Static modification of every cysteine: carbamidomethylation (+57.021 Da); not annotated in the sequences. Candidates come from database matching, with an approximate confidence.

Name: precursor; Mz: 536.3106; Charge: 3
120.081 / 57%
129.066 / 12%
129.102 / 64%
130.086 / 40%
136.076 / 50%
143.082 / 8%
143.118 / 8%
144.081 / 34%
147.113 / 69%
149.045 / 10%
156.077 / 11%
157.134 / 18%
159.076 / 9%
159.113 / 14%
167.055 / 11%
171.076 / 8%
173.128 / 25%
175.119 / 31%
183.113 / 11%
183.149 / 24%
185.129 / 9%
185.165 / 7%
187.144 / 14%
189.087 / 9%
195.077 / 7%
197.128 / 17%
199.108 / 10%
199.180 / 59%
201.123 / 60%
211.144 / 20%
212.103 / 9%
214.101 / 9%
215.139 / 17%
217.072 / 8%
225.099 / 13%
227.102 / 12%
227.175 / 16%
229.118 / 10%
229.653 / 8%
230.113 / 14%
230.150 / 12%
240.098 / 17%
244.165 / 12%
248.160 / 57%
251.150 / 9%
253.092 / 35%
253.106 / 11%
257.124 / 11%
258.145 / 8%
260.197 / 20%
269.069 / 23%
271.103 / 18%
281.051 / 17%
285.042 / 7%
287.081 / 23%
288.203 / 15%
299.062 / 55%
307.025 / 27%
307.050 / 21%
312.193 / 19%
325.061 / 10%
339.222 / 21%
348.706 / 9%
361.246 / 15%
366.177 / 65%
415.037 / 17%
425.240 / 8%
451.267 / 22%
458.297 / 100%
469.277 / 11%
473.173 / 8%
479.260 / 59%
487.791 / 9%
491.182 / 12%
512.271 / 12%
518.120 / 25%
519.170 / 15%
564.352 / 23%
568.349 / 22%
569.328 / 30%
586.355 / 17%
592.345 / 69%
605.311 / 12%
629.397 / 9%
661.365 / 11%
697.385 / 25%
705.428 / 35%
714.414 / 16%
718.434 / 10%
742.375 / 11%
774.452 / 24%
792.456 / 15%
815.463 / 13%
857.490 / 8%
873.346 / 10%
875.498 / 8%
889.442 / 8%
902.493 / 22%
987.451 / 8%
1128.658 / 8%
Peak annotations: 129.102 = y1-H2O, 130.086 = y1-NH3, 147.113 = y1, 199.180 = a2, 227.175 = b2, 229.653 = y4++, 230.150 = y2-H2O, 248.160 = y2, 312.193 = PLT internal, 348.706 = y6-H2O++, 361.246 = y3, 366.177 = IDH internal, 451.267 = a4, 458.297 = y4, 479.260 = b4, 564.352 = a5, 568.349 = y5-H2O, 569.328 = y5-NH3, 586.355 = y5, 592.345 = b5, 697.385 = y6-NH3, 705.428 = b6, 714.414 = y6, 774.452 = b7-H2O, 792.456 = b7, 815.463 = y7, 875.498 = b8-H2O, 902.493 = y8, 1128.658 = y10
Best candidate: LIDHLLSTQQPLTK
How sure: very high
Molecular formula: C72H123N19O22; Precursor error: +0.6 ppm; Bond coverage: 11 of 13; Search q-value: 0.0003; Observed mass: 1605.910 Da; Residues whose order the peaks leave open: D3-H4

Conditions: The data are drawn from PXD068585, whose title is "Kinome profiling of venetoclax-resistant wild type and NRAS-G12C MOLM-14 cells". Source organism: Homo sapiens. Recorded for this sample: strain: MOLM-14; material: cells; genotype: NRAS G12C; extract: multiplexed kinase inhibitor bead enrichment. Protein digestion was performed with trypsin. These are HCD spectra acquired on Q Exactive HF.